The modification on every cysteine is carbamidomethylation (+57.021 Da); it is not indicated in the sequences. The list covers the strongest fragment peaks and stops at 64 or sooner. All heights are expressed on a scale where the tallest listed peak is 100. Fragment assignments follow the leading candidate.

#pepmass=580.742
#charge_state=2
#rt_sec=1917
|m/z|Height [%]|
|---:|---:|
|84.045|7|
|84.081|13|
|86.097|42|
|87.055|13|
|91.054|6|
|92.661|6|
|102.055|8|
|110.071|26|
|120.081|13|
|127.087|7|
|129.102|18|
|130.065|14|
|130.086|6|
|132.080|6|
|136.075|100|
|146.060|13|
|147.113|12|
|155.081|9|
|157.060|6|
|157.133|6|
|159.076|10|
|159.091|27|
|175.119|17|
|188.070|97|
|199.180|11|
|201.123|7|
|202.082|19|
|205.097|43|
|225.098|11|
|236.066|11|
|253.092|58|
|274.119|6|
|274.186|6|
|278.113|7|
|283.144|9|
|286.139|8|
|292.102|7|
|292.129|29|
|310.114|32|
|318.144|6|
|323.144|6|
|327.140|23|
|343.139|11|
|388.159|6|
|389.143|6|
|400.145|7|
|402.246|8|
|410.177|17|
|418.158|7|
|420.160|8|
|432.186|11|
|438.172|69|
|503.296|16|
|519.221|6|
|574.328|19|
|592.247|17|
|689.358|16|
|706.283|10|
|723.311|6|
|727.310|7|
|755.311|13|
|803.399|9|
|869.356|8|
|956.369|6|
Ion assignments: 205.097 = y1 +W, 292.129 = y2 +S, 723.311 = y6, 253.092 = b2 +DH, 310.114 = b3 +G, 438.172 = b4 +Q, 592.247 = b6 +PG, 755.311 = b7 +Y, 869.356 = b8 +N, 274.119 = y2-18, 388.159 = y3-18, 389.143 = y3-17, 706.283 = y6-17, 292.102 = b3-18, 420.160 = b4-18, 225.098 = a2, 410.177 = a4, 727.310 = a7, 127.087 = internal PG-28, 155.081 = internal PG, 202.082 = internal NS, 278.113 = internal YN, 318.144 = internal PGY, 323.144 = internal HGQ, 432.186 = internal PGYN, 519.221 = internal PGYNS, 84.045 = imm(Q-17), 87.055 = imm(N), 110.071 = imm(H), 136.075 = imm(Y), 159.091 = imm(W)
Best hit: DHGQPGYNSW
P(correct): 0.99
Mods: none
Chemical formula: C51H65N15O17
Explained intensity: 56%
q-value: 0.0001
Protein: Lactoperoxidase (LPO, P22079)
Location: 560-569
Organism: Homo sapiens
Neutral mass: 1159.469 Da
Cleavage: one end was not made by the enzyme
Order not shown by the fragments: D1-H2, P5-G6

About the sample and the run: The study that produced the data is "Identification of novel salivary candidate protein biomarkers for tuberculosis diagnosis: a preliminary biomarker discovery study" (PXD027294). Organism of origin: Homo sapiens. Sample details: material: saliva. Proteins were subjected to digestion with trypsin. Peptides were fragmented with HCD and the spectra were recorded on Q Exactive.